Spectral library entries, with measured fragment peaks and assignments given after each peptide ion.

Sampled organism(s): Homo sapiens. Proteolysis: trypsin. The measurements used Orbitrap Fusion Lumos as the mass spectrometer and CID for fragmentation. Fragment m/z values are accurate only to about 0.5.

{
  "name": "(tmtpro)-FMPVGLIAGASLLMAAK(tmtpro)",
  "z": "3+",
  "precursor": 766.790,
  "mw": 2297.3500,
  "MZ": [319.3,388.5,451.4,452.4,522.5,523.4,532.5,567.5,593.5,594.5,596.2,624.5,625.5,631.4,632.0,665.8,666.5,675.2,713.5,717.7,718.6,722.4,723.2,724.5,725.5,728.4,729.6,730.8,731.7,732.3,745.7,746.7,749.5,750.7,751.8,753.5,754.6,755.5,756.5,758.1,786.1,788.0,788.7,821.7,829.6,830.5,837.6,838.9,840.5,853.8,854.6,865.5,878.1,889.0,889.8,924.9,925.7,935.1,970.7,979.7,991.7,1006.0,1015.2,1064.8],
  "height": [5,5,59,12,45,12,4,9,20,8,17,21,5,9,17,7,15,8,6,5,7,17,37,16,7,5,13,5,8,6,5,5,9,4,5,5,6,9,6,5,15,24,68,26,7,7,9,12,8,53,21,5,10,14,100,45,34,23,5,6,36,4,5,5],
  "label": ["","","y1","","y2","y2+i","","b8^2","y3","y3+i","b9^2","","","b10^2","","","","b11^2","","","","","","y4","y4+i","","","","b12^2","","","","","","","","","","","","","b13^2","","","","","y5","","","b14^2","","","","b15^2","","b16^2","","","","","","","",""]
}
Confidence in the match: high